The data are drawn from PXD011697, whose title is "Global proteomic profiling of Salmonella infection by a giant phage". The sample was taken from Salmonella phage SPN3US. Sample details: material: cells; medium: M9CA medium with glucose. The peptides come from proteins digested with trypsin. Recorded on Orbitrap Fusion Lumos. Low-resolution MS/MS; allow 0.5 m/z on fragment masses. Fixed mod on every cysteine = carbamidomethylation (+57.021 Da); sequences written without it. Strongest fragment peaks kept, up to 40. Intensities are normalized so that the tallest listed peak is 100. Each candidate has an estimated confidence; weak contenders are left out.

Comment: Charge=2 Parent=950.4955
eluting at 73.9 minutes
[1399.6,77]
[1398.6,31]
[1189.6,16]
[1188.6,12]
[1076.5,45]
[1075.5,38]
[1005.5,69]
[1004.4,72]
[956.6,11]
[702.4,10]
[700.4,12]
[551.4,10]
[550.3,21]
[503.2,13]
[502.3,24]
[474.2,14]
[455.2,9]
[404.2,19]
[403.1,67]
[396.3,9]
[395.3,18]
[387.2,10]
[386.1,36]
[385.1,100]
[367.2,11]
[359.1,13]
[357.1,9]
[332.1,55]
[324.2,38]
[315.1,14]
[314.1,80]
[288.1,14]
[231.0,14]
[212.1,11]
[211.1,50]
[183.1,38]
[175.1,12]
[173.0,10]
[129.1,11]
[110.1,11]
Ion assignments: 385.1 is b4-H2O+; 314.1 is b3-H2O+; 1004.4 is y8+; 403.1 is b4+; 332.1 is b3+; 1075.5 is y9+; 386.1 is b4-H2O+ M+1; 1398.6 is y12+; 550.3 is y4+; 404.2 is b4+ M+1; 474.2 is a5+; 231.0 is b2+; 288.1 is y2+; 175.1 is y1+; 1188.6 is y10+
Sequence: DDTAVPLLAPNQDVYLR, almost certain
Molecular formula: C84H134N22O28; Precursor error: +1.4 ppm; Matched intensity: 51%; Backbone bonds with an ion: 10 of 16; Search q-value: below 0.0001